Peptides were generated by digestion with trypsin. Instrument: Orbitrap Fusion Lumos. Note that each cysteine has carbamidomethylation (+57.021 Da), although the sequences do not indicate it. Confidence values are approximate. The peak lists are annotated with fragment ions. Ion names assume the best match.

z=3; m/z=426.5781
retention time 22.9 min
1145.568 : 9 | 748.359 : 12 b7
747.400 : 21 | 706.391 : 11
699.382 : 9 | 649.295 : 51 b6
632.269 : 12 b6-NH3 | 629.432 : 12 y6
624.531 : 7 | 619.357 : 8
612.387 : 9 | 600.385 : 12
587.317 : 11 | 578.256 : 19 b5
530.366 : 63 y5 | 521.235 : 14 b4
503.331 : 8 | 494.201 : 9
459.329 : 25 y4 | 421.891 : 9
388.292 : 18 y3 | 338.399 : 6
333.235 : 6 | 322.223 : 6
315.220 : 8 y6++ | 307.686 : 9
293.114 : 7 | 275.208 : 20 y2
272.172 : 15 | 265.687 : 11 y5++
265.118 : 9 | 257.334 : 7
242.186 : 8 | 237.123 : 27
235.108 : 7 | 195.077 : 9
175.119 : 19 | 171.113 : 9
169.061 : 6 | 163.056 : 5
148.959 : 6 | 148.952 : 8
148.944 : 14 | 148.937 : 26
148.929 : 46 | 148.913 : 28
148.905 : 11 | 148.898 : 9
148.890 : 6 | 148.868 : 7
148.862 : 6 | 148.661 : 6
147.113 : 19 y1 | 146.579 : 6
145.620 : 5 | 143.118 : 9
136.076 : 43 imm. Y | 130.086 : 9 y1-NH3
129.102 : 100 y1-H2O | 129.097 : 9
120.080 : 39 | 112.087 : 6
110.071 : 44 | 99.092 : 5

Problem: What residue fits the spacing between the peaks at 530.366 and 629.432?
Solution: The step is 99.066; valine (V) has residue mass 99.068 and matches it.

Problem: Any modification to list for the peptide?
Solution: No, nothing to report.

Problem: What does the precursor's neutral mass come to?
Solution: Neutral mass = 3 × (m/z − 1.00728) = 1276.712 Da.

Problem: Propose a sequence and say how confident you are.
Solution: KNYDGAVAALKK (near certain)

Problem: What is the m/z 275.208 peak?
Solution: The peak at m/z 275.208 comes from y2, that is, the last 2 residues (KK), charge 1+.

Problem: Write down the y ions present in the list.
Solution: y1, y2, y3, y4, y5 and y6.

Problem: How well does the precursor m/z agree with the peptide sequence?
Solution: Calculated m/z: 426.5786; error: -1.1 ppm.

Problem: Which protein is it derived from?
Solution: TPR domain protein (CUB97_02315, A0A0S3UIL2), residues 305 to 316; number of other genes with the same peptide: 9.